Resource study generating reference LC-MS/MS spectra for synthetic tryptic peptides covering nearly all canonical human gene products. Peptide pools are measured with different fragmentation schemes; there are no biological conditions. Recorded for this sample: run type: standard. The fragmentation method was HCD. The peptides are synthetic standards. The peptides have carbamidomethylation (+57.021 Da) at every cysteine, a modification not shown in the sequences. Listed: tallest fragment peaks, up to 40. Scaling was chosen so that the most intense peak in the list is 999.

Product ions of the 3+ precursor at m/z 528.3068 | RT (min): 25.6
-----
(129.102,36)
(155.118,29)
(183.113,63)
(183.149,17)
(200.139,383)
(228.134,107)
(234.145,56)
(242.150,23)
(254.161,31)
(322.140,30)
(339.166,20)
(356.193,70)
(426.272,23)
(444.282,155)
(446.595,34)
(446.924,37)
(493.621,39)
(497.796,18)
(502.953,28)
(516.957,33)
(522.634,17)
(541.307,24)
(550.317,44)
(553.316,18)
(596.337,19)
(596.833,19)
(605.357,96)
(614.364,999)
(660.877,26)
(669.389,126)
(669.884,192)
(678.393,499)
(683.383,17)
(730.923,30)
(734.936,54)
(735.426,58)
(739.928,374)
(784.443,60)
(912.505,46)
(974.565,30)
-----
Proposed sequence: NLQPRPSAFKPLSK (confidence 0.90)
Modifications: none
Calculated mass: 1581.8991 Da
Bond coverage: 6 of 13
Fragment matches: 129.10: y(1)-H2O+ | 200.14: a(2)+ | 228.13: b(2)+ | 234.15: y(2)+ | 242.15: int(LQ) | 254.16: int(PR) | 339.17: b(3)-NH3+ | 356.19: b(3)+ | 426.27: y(4)-H2O+ | 444.28: y(4)+ | 522.63: precursor-NH3+++ | 605.36: y(11)-H2O++ | 614.36: y(11)++ | 669.39: y(12)-H2O++ | 669.88: y(12)-NH3++ | 678.39: y(12)++ | 734.94: y(13)++ | 974.57: y(9)+